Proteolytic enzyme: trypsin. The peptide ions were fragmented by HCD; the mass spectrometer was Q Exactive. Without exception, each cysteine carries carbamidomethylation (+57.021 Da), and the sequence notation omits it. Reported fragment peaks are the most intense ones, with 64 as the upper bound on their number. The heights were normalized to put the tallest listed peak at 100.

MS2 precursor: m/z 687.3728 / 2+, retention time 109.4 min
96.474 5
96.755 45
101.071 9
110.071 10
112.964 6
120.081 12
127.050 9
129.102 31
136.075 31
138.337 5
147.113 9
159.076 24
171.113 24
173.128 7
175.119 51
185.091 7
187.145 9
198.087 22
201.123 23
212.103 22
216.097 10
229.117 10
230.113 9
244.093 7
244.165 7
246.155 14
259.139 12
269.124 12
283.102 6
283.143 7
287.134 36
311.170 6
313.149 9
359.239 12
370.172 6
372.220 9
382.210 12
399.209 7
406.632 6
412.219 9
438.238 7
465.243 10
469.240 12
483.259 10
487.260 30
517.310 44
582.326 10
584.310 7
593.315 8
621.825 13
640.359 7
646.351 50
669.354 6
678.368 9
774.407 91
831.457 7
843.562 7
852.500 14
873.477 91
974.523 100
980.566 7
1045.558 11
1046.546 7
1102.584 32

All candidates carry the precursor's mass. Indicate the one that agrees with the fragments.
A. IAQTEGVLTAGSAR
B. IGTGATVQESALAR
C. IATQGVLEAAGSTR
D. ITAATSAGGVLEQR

Answer: B

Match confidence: 99%
Peak annotations: 175.119: y1 | 246.155: y2 | 359.239: y3 | 517.310: y5 | 646.351: y6 | 774.407: y7 | 873.477: y8 | 974.523: y9 | 1045.558: y10 | 1102.584: y11 | 171.113: b2 | 593.315: y12-H2O^2+ | 621.825: y13-H2O^2+ | 311.170: b4-H2O | 382.210: b5-H2O | 483.259: b6-H2O | 582.326: b7-H2O | 244.165: a3 | 678.368: prec-H2O^2+ | 159.076: int. GT | 173.128: int. TV-CO | 198.087: int. GTG-H2O | 201.123: int. TV | 212.103: int. TGA-H2O | 216.097: int. GTG | 230.113: int. TGA | 287.134: int. GTGA | 101.071: immonium Q